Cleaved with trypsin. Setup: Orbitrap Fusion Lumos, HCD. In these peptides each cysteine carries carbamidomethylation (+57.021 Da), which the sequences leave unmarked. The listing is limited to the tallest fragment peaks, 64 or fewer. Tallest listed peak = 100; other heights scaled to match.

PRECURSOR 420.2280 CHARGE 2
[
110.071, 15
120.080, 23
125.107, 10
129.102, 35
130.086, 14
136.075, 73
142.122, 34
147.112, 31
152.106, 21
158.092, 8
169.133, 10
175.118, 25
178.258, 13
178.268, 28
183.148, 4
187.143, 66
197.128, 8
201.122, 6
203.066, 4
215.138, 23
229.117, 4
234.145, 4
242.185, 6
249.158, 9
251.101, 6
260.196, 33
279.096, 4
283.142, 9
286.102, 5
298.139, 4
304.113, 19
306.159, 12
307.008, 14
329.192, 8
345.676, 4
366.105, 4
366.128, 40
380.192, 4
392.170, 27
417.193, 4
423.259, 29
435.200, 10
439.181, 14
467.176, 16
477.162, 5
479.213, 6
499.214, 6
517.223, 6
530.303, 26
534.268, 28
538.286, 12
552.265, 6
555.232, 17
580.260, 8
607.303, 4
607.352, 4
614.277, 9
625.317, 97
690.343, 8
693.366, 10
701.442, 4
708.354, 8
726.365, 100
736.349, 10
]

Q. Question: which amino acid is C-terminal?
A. Residue: lysine (K).

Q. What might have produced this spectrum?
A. LTSDYLK (0.99)

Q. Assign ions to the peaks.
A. 726.365 -> y6; 625.317 -> y5; 136.075 -> Imm-Y; 187.143 -> a2; 366.128 -> internal SDY; 129.102 -> y1-H2O; 260.196 -> y2; 147.112 -> y1; 423.259 -> y3; 215.138 -> b2; 304.113 -> internal TSD; 467.176 -> internal TSDY; 130.086 -> y1-NH3; 538.286 -> y4; 708.354 -> y6-H2O; 580.260 -> b5; 197.128 -> b2-H2O; 552.265 -> a5; 479.213 -> internal SDYL; 251.101 -> internal DY-CO; 242.185 -> y2-H2O; 286.102 -> internal TSD-H2O; 203.066 -> internal SD; 607.303 -> y5-H2O; 279.096 -> internal DY; 417.193 -> b4